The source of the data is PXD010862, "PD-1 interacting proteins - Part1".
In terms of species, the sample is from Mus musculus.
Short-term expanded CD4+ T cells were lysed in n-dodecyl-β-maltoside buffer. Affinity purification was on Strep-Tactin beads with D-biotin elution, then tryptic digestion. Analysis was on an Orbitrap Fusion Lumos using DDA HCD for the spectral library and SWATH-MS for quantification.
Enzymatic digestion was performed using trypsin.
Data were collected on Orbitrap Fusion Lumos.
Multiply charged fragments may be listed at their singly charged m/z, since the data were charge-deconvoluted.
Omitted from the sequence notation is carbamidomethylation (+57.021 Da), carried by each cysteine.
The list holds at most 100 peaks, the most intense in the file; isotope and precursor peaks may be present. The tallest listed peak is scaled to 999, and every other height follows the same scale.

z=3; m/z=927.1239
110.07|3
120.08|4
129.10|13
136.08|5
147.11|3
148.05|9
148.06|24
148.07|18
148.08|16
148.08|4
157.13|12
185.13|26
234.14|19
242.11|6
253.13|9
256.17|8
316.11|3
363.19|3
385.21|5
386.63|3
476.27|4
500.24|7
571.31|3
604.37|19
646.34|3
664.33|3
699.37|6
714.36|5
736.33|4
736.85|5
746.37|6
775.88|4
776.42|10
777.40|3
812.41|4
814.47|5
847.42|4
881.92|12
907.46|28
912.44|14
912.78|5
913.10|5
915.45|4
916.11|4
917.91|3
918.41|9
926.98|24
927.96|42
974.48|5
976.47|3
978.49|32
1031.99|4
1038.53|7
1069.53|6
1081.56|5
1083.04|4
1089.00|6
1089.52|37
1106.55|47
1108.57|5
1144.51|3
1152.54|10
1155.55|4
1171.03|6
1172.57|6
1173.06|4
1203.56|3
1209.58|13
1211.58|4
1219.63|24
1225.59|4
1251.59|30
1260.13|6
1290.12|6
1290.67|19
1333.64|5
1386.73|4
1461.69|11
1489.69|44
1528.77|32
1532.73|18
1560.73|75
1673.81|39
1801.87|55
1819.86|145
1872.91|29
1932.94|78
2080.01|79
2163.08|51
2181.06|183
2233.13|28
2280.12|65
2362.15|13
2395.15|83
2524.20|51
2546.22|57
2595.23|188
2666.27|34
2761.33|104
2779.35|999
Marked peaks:
m/z 147.11: y_1
m/z 234.14: y_2
m/z 363.19: y_3
m/z 476.27: y_4
m/z 604.37: y_5
m/z 776.42: y_7
m/z 907.46: y_8
m/z 978.49: y_9
m/z 1106.55: y_10
m/z 1219.63: y_11
m/z 1290.67: y_12
m/z 1528.77: y_14
m/z 881.92: y_16²⁺
m/z 1819.86: y_17
m/z 1932.94: y_18
m/z 2080.01: y_19
m/z 2181.06: y_20
m/z 2280.12: y_21
m/z 2395.15: y_22
m/z 2524.20: y_23
m/z 2595.23: y_24
m/z 2666.27: y_25
m/z 1333.64: y_25²⁺
m/z 185.13: b_2
m/z 256.17: b_3
m/z 385.21: b_4
m/z 500.24: b_5
m/z 847.42: b_8
m/z 1251.59: b_12
m/z 1489.69: b_14
m/z 1560.73: b_15
m/z 1673.81: b_16
m/z 1801.87: b_17
m/z 1872.91: b_18
m/z 1152.54: b_22²⁺
m/z 2546.22: b_24
m/z 129.10: y_1-H2O
m/z 1089.52: y_10-NH3
m/z 1031.99: y_19-NH3²⁺
m/z 157.13: a_2
m/z 1461.69: a_14
m/z 1532.73: a_15
m/z 2779.35: prec
m/z 316.11: internal-AED
m/z 110.07: Imm-H
m/z 120.08: Imm-F
Candidate peptides:
- LAAEDVTFIGPDTHAIQAMGDKIESK + a sodium ion in place of a proton (+21.982 Da) (site open) - 0.90
From protein: Propionyl-CoA carboxylase alpha chain, mitochondrial (Pcca, Q91ZA3)
Location: 152-177
Taxon: Mus musculus
Neutral mass: 2778.350 Da